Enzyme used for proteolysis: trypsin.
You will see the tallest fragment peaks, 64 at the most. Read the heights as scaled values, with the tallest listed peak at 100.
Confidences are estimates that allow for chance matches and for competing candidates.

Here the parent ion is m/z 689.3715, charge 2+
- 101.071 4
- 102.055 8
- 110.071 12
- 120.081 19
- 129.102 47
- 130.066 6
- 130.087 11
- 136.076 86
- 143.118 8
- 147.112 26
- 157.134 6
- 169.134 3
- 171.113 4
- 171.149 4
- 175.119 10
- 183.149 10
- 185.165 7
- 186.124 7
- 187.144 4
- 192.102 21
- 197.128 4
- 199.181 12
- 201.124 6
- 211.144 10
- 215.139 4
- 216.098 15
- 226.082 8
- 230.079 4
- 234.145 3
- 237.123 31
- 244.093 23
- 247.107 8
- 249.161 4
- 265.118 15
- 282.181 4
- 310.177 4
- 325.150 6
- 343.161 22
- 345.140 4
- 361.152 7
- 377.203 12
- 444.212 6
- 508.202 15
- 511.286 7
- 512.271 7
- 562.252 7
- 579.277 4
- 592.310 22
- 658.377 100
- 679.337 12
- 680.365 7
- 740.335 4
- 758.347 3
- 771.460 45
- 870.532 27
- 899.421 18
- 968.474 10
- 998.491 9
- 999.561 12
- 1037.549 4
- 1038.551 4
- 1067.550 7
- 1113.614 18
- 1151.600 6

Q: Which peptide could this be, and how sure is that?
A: YTNEVIPALTEK
Posterior probability: 90%
Could also be: none

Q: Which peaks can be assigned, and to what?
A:
Imm-E 102.055
y1-H2O+ 129.102
y1-NH3+ 130.087
Imm-Y 136.076
y1+ 147.112
int. IP-CO 183.149
int. LT-CO 187.144
int. LT-H2O 197.128
int. IP 211.144
int. LT 215.139
int. TN 216.098
int. NE-H2O 226.082
a2+ 237.123
int. NE 244.093
b2-H2O+ 247.107
b2+ 265.118
int. IPA 282.181
int. NEV-H2O 325.150
int. NEV 343.161
int. TNE 345.140
b3-H2O+ 361.152
y3+ 377.203
int. TNEV 444.212
b4+ 508.202
int. PALTE 512.271
y6+ 658.377
parent-H2O++ 680.365
y7+ 771.460
y8+ 870.532
y9+ 999.561
y10+ 1113.614

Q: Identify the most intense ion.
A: The peak at m/z 658.377 is assigned to y6+, which represents the last 6 residues (PALTEK), charge 1+.

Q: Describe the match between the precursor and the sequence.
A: With a calculated m/z of 689.3666, the error comes to +7.0 ppm.

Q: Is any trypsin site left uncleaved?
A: No missed sites.

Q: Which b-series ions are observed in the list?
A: b2 and b4.